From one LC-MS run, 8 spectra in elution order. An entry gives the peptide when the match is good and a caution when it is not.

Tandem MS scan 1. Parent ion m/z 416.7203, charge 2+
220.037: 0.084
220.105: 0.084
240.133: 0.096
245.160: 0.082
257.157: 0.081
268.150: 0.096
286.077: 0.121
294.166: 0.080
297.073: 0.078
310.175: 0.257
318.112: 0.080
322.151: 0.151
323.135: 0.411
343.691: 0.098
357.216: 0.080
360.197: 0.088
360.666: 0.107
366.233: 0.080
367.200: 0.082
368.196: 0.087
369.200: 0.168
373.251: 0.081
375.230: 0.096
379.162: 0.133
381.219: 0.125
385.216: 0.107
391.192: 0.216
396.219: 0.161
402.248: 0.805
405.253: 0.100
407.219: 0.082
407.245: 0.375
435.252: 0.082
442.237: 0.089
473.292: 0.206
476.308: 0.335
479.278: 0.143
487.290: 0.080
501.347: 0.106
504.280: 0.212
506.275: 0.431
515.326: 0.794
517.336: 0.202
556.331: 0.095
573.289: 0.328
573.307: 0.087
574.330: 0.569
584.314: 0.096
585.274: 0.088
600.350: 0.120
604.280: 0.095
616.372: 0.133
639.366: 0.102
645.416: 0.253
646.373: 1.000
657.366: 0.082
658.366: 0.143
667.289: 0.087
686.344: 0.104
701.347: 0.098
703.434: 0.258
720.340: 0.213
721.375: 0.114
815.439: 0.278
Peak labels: no ion series assigned
Suggested sequence: unassigned

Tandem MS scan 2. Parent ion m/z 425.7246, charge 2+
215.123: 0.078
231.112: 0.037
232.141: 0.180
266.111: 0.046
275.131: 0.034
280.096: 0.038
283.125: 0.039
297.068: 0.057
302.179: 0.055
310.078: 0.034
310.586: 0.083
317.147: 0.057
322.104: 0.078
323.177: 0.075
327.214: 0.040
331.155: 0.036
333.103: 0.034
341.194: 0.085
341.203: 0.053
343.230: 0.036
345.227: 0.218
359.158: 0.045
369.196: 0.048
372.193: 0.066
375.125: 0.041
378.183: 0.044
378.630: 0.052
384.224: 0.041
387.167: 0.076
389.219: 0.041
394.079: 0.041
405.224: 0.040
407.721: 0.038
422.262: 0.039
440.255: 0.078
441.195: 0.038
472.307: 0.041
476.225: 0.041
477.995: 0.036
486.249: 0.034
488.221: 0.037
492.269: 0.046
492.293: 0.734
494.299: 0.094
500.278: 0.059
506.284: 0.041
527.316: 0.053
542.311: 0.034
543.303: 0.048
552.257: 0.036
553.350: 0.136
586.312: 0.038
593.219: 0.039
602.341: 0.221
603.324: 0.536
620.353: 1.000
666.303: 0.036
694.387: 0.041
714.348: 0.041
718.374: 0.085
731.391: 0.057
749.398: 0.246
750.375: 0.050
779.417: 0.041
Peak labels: {"y2 +GR": 232.141, "y3 +I": 345.227, "y4 +F": 492.293, "y5 +Q": 620.353, "y6 +E": 749.398, "b3 +TEQ": 359.158, "y3-18": 327.214, "y5-17": 603.324, "y6-18": 731.391, "b4-18": 488.221, "QFI internal": 389.219}
Suggested sequence: TEQFIGR
ID confidence: 95%
Modifications: none
Calculated monoisotopic mass: 849.4345 Da
Residues whose order the peaks leave open: G6-R7

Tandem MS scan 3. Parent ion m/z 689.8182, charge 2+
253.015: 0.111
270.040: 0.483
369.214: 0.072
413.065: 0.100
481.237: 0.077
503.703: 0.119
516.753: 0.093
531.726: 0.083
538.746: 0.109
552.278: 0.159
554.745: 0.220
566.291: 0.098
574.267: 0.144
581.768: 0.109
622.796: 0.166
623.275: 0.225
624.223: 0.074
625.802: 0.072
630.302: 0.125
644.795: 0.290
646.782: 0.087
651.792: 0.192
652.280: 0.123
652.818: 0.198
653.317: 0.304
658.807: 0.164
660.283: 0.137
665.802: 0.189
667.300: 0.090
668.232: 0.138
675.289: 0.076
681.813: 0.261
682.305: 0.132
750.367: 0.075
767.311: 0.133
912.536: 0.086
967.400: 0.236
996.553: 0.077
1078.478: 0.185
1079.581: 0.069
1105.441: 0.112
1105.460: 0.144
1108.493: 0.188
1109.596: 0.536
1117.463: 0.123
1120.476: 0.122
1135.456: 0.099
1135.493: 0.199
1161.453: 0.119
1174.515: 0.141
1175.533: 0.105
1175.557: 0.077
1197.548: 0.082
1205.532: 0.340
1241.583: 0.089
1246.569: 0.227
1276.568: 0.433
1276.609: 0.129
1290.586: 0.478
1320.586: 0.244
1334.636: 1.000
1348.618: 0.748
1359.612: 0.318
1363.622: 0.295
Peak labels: no ion series assigned
Suggested sequence: not identified

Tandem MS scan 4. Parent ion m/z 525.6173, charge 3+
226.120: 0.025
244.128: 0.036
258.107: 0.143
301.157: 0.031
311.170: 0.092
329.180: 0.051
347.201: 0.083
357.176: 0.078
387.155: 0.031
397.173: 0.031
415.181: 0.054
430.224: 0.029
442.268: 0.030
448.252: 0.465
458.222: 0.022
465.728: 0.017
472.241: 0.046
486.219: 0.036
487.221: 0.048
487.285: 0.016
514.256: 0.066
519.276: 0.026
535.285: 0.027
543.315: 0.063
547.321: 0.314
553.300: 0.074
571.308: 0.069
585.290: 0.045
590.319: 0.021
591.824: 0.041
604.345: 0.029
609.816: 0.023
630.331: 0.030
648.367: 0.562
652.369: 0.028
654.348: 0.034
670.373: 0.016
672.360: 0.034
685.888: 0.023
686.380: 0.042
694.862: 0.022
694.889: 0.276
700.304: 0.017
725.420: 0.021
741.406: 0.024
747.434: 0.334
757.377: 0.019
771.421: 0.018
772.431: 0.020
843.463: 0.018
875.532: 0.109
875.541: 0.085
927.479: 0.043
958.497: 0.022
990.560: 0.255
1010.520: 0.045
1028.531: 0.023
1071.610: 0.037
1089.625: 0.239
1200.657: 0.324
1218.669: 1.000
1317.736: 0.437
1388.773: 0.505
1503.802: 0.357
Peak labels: no ion series assigned
Suggested sequence: not identified

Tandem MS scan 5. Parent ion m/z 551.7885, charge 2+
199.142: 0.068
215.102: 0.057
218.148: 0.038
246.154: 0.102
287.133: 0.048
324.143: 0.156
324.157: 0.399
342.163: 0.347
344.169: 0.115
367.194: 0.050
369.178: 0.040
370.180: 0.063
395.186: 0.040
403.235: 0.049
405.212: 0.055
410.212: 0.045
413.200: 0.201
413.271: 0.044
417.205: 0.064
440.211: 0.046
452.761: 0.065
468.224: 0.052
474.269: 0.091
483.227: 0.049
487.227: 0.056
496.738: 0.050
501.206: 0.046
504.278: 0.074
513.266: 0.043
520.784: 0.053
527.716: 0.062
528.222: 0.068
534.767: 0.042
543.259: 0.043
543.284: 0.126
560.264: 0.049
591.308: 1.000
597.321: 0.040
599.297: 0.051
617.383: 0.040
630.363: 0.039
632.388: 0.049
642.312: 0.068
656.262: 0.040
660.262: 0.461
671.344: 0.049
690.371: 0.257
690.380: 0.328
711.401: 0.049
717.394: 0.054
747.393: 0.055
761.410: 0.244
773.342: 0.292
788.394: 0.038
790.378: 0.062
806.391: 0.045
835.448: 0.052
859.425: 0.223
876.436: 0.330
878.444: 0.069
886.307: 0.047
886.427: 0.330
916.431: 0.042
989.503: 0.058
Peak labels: {"y2 +AK": 218.148, "y6": 690.371, "y7 +G": 747.393, "y8 +E": 876.436, "b4": 413.200, "b5 +D": 528.222, "b4-18": 395.186, "a2": 199.142}
Suggested sequence: [+42.0106]-IAEGDQKTAK
ID confidence: 60%

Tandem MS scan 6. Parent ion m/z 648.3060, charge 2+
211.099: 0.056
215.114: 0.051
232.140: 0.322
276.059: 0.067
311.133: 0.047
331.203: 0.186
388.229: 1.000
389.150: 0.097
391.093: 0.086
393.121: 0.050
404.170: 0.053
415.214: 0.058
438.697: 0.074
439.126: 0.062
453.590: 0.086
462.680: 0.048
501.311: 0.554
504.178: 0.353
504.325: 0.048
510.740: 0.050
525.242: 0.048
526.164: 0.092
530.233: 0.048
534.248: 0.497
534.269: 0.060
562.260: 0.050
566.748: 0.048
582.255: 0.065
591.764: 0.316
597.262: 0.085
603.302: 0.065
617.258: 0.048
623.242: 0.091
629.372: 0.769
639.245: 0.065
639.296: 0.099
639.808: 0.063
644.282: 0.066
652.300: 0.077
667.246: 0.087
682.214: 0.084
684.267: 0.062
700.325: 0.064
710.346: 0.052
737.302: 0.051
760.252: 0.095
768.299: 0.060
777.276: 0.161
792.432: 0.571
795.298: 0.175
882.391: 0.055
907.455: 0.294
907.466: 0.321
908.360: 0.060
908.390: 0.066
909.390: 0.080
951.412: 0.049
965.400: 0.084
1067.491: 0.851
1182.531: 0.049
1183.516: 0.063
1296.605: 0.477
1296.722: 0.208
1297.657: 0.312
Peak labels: no ion series assigned
Suggested sequence: unidentified

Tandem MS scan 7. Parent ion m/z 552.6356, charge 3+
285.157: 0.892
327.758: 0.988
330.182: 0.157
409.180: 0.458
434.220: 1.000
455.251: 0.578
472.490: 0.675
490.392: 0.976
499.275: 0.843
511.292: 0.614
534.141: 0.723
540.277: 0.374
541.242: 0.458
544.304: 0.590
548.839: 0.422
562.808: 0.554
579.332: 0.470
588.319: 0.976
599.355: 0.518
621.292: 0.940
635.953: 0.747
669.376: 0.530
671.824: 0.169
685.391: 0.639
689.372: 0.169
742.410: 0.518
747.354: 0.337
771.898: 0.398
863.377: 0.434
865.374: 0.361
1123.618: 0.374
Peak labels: {"y4": 434.220, "y7 +GVV": 689.372, "b7": 685.391, "b8 +G": 742.410, "b13": 1123.618, "y15-18(2+)": 669.376}
Suggested sequence: GKDAILSGPAGGVVGMAR
ID confidence: 90%
Modifications: none
Calculated monoisotopic mass: 1654.8825 Da
Residues whose order the peaks leave open: G1-S7, P9-G11, G12-V13, G15-R18

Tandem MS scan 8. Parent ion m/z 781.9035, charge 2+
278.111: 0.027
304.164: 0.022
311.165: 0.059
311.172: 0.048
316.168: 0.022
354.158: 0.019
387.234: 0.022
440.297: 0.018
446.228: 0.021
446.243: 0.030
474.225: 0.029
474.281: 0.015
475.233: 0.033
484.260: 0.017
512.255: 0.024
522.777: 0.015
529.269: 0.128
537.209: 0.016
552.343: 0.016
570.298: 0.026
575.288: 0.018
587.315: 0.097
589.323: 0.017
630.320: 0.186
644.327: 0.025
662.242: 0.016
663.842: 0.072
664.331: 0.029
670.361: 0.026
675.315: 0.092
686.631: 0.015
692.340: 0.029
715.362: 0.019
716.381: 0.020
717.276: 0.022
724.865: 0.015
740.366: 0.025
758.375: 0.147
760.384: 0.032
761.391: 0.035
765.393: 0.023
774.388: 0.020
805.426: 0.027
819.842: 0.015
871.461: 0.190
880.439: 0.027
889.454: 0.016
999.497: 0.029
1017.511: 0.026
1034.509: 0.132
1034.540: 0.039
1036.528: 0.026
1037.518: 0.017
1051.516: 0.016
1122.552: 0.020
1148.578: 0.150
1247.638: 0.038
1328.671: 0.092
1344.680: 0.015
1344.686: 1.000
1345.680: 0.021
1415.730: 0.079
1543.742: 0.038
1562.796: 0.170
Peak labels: no ion series assigned
Suggested sequence: no reliable match

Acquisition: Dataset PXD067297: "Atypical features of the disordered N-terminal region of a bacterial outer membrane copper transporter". Source species: Caulobacter vibrioides NA1000. Sample conditions: strain: NA1000; medium: PYE. The protein sample was treated with trypsin for digestion. For these measurements the instrument was timsTOF Pro.